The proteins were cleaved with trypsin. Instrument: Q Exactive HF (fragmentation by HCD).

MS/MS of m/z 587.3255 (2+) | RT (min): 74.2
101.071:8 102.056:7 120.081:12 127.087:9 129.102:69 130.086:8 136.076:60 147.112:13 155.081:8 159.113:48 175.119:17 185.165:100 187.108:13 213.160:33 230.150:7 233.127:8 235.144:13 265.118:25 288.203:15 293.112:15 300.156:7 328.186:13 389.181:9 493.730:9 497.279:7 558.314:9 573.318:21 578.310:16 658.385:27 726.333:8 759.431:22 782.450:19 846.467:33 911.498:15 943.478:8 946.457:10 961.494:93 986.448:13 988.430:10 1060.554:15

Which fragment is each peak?
175.119 = y1 +R; 288.203 = y2 +L; 658.385 = y6; 759.431 = y7 +T; 846.467 = y8 +S; 961.494 = y9 +D; 1060.554 = y10 +V; 213.160 = b2 +IV; 328.186 = b3 +D; 943.478 = y9-H2O; 185.165 = a2; 102.056 = imm. E

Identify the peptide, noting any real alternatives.
IVDSTGALELR (prob. 0.99)

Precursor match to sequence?
We calculate m/z 587.3273, so the error is -3.1 ppm.

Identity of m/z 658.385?
The m/z 658.385 peak is y6, meaning the last 6 residues (GALELR), charge 1+.

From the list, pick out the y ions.
y1, y2, y6, y7, y8, y9 and y10.